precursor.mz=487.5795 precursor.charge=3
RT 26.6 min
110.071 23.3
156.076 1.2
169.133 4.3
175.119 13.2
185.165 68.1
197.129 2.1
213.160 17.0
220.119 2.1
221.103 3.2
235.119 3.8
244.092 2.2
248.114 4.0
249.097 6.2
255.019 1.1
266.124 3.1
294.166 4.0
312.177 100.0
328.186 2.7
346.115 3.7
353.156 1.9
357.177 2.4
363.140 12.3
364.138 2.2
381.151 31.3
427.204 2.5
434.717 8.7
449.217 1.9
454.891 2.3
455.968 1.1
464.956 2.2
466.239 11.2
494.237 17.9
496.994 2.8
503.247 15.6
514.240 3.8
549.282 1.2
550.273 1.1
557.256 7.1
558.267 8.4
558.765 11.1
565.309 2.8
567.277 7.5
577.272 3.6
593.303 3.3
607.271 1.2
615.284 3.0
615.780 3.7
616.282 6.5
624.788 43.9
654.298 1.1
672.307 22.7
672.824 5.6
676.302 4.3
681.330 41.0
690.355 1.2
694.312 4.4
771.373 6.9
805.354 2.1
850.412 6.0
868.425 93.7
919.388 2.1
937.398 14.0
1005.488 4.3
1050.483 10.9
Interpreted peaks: 175.119 (y_1 +R), 312.177 (y_2 +H), 427.204 (y_3 +D), 514.240 (y_4 +S), 615.284 (y_5 +T), 672.307 (y_6 +G), 771.373 (y_7 +V), 868.425 (y_8 +P), 434.717 (y_8^2), 1005.488 (y_9 +H), 503.247 (y_9^2), 567.277 (y_10^2 +Q), 624.788 (y_11^2 +D), 681.330 (y_12^2 +L), 213.160 (b_2 +VL), 328.186 (b_3 +D), 593.303 (b_5 +QH), 690.355 (b_6 +P), 294.166 (y_2-H2O), 654.298 (y_6-H2O), 850.412 (y_8-H2O), 494.237 (y_9-H2O^2), 558.267 (y_10-H2O^2), 558.765 (y_10-NH3^2), 615.780 (y_11-H2O^2), 672.824 (y_12-NH3^2), 185.165 (a_2), 565.309 (a_5), 169.133 (int PV-CO), 197.129 (int PV), 235.119 (int HP), 244.092 (int DQ), 266.124 (int QH), 357.177 (int LDQ), 381.151 (int DQH), 557.256 (int PVGTSD), 110.071 (Imm-H)
Leading candidate: VLDQHPVGTSDHR (confidence 0.99)
PTMs: none | Bond coverage: 12 of 12 | From protein: MHC class I polypeptide-related sequence A (MICA, Q29983)

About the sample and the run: Taxon: Homo sapiens. How were the ions fragmented? By HCD.